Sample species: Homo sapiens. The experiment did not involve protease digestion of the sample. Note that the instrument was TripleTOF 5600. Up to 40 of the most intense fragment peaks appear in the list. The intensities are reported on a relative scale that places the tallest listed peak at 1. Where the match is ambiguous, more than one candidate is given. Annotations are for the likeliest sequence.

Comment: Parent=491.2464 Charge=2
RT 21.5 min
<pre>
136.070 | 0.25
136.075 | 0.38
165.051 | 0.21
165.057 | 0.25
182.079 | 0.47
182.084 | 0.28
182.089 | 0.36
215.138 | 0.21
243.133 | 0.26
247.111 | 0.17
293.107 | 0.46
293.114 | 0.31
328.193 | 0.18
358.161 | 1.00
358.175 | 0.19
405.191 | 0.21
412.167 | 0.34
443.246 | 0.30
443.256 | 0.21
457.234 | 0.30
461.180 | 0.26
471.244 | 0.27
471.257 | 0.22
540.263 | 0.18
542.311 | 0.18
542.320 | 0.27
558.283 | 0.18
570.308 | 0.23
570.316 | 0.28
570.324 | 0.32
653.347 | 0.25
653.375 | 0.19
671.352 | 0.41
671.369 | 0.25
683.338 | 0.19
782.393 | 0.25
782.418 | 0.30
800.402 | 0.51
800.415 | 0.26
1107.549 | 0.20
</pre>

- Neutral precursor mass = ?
  That works out to 980.478 Da: (m/z − 1.00728) × 2.

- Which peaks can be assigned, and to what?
  immonium Y 136.075
y(1) 182.079
a(2) 215.138
b(2) 243.133
y(2)-H2O 293.114
b(3) 358.161
y(3) 412.167
a(4) 443.246
internal EDLV 457.234
b(4) 471.244
a(5) 542.320
b(5) 570.316
b(6)-H2O 653.347
b(6) 671.369
b(7)-H2O 782.393
b(7) 800.402

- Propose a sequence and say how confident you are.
  1. LEDLVTEY (0.99)

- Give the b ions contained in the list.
  b2, b3, b4, b5, b6 and b7.

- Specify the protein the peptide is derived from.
  Cytokine receptor common subunit gamma (IL2RG, P31785), residues 296 to 303.

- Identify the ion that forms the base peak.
  The ion observed at m/z 358.161 is b(3). It represents the first 3 residues (LED), charge 1+.